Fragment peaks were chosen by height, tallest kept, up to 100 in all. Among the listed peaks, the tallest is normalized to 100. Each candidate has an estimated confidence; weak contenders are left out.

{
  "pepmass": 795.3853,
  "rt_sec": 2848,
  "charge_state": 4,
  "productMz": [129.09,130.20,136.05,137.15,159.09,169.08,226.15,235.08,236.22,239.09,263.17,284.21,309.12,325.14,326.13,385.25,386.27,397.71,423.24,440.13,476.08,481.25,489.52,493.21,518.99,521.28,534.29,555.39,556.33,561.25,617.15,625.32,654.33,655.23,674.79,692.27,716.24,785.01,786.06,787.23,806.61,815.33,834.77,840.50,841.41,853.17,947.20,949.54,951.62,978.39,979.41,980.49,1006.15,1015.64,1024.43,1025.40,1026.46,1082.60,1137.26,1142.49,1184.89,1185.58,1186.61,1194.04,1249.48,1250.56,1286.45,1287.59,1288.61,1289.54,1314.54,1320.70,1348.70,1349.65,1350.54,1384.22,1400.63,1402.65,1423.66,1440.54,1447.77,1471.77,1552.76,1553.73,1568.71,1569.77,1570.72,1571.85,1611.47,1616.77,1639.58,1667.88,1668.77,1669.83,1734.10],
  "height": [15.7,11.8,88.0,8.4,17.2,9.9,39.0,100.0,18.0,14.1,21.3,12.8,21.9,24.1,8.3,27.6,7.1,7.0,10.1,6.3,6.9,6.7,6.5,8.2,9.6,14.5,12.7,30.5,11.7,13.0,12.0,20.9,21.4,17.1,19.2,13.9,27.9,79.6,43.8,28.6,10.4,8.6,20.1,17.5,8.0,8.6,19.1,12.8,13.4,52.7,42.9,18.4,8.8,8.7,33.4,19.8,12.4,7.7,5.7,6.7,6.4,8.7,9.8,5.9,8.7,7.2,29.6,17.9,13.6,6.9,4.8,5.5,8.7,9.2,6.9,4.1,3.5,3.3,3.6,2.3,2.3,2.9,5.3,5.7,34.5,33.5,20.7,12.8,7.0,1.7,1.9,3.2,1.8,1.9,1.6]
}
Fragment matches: y_2 +HK (284.21); y_3 +T (385.25); y_5 +GI (555.39); y_6 +V (654.33); y_7 +W (840.50); y_9 +NQ (1082.60); y_10 +C (1185.58); y_12 +SQ (1400.63); y_13 +A (1471.77); y_14 +P (1568.71); y_14 2+ (785.01); y_15 +V (1667.88); y_15 2+ (834.77); y_17 2+ +PQ (947.20); b_2 +YV (263.17); b_9 (978.39); b_12 +PPN (1286.45); b_13 2+ +P (692.27); y_1-H2O (129.09); y_4-NH3 (481.25); b_6-H2O (561.25); a_2 (235.08); immonium Y (136.05); immonium W (159.09); y_3 isotope (386.27); y_5 isotope (556.33); y_7 isotope (841.41); b_12 isotope (1287.59); y_14 isotope (1569.77); y_15 isotope (1668.77)
Suggested sequence: YVGGSDRDQPPNPQVPASQCNQWVGITHK
Conf.: 0.99
Calculated mass: 3177.5050 Da
Precursor mass error: +2.2 ppm
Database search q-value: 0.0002
Precursor neutral mass: 3177.512 Da

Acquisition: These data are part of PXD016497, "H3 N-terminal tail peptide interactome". Species: Xenopus laevis. Sample conditions: material: egg extract; extract: biotinylated H3.3 N-terminal tail peptide pull-down, streptavidin beads. The peptides come from proteins digested with trypsin. Acquired on Orbitrap Fusion with HCD. The fragment scans are low resolution (about ±0.5 m/z).